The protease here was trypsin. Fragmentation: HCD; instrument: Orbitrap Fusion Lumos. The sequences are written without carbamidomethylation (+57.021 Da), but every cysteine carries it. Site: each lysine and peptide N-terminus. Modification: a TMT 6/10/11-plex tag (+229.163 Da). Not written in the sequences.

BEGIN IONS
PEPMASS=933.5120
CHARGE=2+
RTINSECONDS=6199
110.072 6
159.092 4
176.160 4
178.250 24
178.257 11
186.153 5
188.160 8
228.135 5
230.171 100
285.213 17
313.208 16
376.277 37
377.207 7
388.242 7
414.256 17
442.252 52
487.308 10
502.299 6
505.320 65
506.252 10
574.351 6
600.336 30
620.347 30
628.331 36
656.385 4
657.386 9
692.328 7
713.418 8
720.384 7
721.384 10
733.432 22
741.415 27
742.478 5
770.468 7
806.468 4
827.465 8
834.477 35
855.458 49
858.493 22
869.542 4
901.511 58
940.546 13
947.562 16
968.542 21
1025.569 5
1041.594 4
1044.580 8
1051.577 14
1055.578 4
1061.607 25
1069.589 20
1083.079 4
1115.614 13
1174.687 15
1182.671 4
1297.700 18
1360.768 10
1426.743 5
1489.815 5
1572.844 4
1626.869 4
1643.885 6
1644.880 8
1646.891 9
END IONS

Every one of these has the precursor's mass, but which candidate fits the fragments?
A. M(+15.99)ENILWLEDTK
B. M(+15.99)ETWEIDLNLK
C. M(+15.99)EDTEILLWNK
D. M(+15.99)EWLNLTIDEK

Answer D: M(+15.99)EWLNLTIDEK. Match counts for b and y ions: 7 for A, 5 for B, 5 for C and 13 for D.

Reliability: secure, 99%
Annotation:
  230.17 tag ion
  505.32 y2
  901.51 precursor-64(2+)
  442.25 b2-64
  855.46 b5-64
  376.28 y1
  628.33 b3-64
  834.48 y5
  620.35 y3
  741.42 b4-64
  1061.61 y7
  733.43 y4
  968.54 b6-64
  1069.59 b7-64
  1297.70 b9-64
  947.56 y6
  1174.69 y8
  506.25 b2
  487.31 y2-18
  1360.77 y9
  1044.58 y7-17
  692.33 b3
  377.21 b1
  1426.74 b10-64
  1489.82 y10
  1182.67 b8-64
  159.09 imm. W